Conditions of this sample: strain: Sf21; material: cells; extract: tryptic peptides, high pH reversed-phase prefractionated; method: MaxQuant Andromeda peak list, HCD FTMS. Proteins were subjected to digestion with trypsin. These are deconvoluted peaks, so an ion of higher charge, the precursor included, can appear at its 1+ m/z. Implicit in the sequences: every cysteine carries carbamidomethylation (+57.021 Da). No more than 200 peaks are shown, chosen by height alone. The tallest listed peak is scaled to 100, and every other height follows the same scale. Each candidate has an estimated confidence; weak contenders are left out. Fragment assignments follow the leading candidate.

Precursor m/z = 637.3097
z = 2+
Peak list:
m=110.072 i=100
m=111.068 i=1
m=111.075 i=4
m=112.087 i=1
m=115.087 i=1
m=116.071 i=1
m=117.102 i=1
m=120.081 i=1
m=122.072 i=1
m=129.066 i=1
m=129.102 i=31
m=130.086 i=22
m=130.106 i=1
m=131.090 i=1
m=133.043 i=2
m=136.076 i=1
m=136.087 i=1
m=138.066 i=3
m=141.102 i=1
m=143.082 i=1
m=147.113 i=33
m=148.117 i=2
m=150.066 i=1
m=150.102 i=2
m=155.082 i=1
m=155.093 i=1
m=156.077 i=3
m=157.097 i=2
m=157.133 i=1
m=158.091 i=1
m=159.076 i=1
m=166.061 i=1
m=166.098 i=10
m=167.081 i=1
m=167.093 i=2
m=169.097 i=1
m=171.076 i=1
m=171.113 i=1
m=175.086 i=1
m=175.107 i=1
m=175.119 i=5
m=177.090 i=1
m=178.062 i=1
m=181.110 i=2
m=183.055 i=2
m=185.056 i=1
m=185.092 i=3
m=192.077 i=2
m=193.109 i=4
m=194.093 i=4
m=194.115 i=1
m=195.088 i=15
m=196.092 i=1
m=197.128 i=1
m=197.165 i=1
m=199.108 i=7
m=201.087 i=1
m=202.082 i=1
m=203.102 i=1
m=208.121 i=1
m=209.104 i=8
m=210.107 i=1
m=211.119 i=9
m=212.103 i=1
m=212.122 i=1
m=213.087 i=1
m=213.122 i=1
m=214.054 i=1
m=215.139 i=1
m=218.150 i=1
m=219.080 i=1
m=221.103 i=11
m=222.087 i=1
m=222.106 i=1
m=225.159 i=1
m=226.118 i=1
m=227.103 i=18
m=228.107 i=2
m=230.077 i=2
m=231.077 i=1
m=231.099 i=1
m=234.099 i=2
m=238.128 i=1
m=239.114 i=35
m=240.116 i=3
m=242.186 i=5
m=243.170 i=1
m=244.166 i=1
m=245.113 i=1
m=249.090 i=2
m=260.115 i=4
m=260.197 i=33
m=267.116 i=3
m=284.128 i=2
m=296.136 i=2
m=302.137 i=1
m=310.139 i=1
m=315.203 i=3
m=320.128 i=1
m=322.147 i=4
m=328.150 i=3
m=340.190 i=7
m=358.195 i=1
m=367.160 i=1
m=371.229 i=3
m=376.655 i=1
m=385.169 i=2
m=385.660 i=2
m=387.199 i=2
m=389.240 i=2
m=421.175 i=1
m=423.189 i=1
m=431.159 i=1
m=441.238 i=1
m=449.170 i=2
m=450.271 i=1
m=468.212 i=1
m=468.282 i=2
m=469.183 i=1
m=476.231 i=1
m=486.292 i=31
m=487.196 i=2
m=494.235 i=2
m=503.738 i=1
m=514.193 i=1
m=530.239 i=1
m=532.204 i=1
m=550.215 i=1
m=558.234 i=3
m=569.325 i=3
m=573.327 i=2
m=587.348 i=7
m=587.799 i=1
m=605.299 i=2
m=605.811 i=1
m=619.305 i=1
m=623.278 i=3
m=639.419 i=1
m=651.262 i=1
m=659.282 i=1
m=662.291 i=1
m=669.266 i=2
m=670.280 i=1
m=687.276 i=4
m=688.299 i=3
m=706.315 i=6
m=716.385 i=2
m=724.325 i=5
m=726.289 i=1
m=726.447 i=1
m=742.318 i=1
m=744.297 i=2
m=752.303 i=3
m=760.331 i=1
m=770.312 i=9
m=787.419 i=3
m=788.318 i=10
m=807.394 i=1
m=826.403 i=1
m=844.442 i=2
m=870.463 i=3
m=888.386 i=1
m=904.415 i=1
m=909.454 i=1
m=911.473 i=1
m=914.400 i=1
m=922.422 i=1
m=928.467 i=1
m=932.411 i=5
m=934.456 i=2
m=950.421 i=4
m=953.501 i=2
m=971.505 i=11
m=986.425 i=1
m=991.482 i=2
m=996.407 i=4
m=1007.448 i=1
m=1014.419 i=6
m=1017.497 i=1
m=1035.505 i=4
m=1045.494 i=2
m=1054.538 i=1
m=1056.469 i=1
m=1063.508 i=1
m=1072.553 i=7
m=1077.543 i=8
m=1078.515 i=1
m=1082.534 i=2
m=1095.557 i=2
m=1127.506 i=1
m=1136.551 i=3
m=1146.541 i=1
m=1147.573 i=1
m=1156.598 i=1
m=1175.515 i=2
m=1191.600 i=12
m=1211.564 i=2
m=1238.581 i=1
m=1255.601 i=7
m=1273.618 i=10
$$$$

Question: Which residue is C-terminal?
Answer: It is lysine (K).

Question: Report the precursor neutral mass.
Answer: The value is 1272.605 Da, the product of (m/z − 1.00728) and 2.

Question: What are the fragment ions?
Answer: y(1) +K = 147.113, y(2) +L = 260.197, y(3) +E = 389.240, y(4) +P = 486.292, y(6) +ET = 716.385, y(7) +A = 787.419, y(8) +M(ox) = 934.456, y(9) +T = 1035.505, y(10) +T = 1136.551, b(2) +HT = 239.114, b(4) +TM(ox) = 487.196, b(5) +A = 558.234, b(6) +E = 687.276, b(7) +T = 788.318, b(9) +PE = 1014.419, b(10) +L = 1127.506, y(1)-H2O = 129.102, y(1)-NH3 = 130.086, y(2)-H2O = 242.186, y(2)-NH3 = 243.170, y(3)-H2O = 371.229, y(4)-H2O = 468.282, y(5)-H2O = 569.325, y(9)-CH4SO = 971.505, y(9)-H2O = 1017.497, y(10)-CH4SO = 1072.553, b(2)-H2O = 221.103, b(4)-H2O = 469.183, b(5)-CH4SO = 494.235, b(6)-CH4SO = 623.278, b(6)-H2O = 669.266, b(7)-CH4SO = 724.325, b(7)-H2O = 770.312, b(7)-H2O 2+ = 385.660, b(9)-CH4SO = 950.421, b(9)-H2O = 996.407, b(10)-CH4SO = 1063.508, a(2) = 211.119, a(5) = 530.239, a(6) = 659.282, a(7) = 760.331, a(9) = 986.425, p = 1273.618, internal TP-CO = 171.113, internal TT-CO = 175.107, internal TT-H2O = 185.092, internal TP = 199.108, internal AE = 201.087, internal TT = 203.102, internal ET-H2O = 213.087, internal M(ox)A = 219.080, internal PE = 227.103, internal ET = 231.099, internal TM(ox) = 249.090, internal AET = 302.137, internal ETP-H2O = 310.139, internal TM(ox)A = 320.128, internal ETP = 328.150, internal PEL = 340.190, internal TTM(ox)A = 421.175, internal TPEL = 441.238, internal TM(ox)AE = 449.170, H immonium = 110.072, H immonium isotope = 111.075, y(1)-H2O isotope = 130.106, y(1)-NH3 isotope = 131.090, y(1) isotope = 148.117, a(2) isotope = 212.122, b(2)-H2O isotope = 222.106, internal PE isotope = 228.107, b(2) isotope = 240.116

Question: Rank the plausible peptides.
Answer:
#1 HTTM(ox)AETPELK - 99%

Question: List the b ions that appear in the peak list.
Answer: b2, b4, b5, b6, b7, b9 and b10.

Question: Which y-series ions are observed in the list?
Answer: y1, y2, y3, y4, y6, y7, y8, y9 and y10.

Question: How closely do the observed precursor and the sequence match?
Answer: We calculate m/z 637.3083, so the error is +2.2 ppm.

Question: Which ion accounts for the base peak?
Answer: The ion at m/z 110.072 is H immonium, corresponding to the immonium ion of histidine.